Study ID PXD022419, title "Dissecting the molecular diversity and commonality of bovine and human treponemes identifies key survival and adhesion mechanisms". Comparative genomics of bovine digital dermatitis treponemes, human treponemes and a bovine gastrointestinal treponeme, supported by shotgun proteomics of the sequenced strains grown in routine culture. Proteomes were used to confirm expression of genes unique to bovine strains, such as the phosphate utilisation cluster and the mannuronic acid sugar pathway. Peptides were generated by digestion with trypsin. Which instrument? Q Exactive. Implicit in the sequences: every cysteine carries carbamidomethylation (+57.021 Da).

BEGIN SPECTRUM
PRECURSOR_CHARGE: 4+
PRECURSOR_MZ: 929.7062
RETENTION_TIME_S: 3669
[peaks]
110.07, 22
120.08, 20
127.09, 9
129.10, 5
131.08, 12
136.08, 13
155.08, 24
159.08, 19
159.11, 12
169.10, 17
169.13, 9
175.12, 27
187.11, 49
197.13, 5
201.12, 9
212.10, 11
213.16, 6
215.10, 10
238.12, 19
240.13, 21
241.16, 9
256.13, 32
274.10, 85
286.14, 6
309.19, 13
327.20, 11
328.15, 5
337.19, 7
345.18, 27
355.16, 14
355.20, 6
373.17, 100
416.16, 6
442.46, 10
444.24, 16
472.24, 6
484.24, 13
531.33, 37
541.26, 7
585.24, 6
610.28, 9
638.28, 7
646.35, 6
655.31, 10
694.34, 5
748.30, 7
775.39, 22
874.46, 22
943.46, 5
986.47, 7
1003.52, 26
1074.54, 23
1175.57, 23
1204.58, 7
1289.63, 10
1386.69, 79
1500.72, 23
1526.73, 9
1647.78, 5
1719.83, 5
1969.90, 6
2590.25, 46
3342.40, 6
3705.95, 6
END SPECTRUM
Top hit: VSADVPGTVEGNPVFIYHDAFNPNTAEVEDLKDR (90%)
Formula: C164H247N43O56
Monoisotopic mass: 3714.7802 Da
Mass error: +4.2 ppm
Cleavages seen: 16 of 33
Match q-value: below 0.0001
Source protein: Tryptophan--tRNA ligase (trpS, A0A0B7GX31)
Protein positions: 229-262
Order taken from the database: V1-S2, A3-D4, P6-N12, P13-A20, L31-D33
Matched peaks: 110.07 -> imm. H, 120.08 -> imm. F, 127.09 -> int PG-CO, 131.08 -> int SA-CO, 136.08 -> imm. Y, 155.08 -> int PG, 159.08 -> int SA, 159.11 -> a2, 169.10 -> b2-H2O, 169.13 -> int VP-CO, 175.12 -> y1, 187.11 -> b2, 197.13 -> int VP, 201.12 -> int TV, 212.10 -> int NP, 215.10 -> int DV, 238.12 -> int PGT-H2O, 240.13 -> b3-H2O, 256.13 -> int PGT, 274.10 -> int SAD, 286.14 -> int ADV, 345.18 -> a4, 355.16 -> b4-H2O, 355.20 -> int VPGT, 373.17 -> b4, 416.16 -> int YHD, 444.24 -> a5, 472.24 -> b5, 484.24 -> int PGTVE, 531.33 -> y4, 541.26 -> int PGTVEG, 646.35 -> y5, 775.39 -> y6, 874.46 -> y7, 986.47 -> y8-NH3, 1003.52 -> y8, 1074.54 -> y9, 1175.57 -> y10, 1289.63 -> y11, 1386.69 -> y12, 1500.72 -> y13, 1526.73 -> b29-H2O^2+, 1647.78 -> y14, 2590.25 -> y22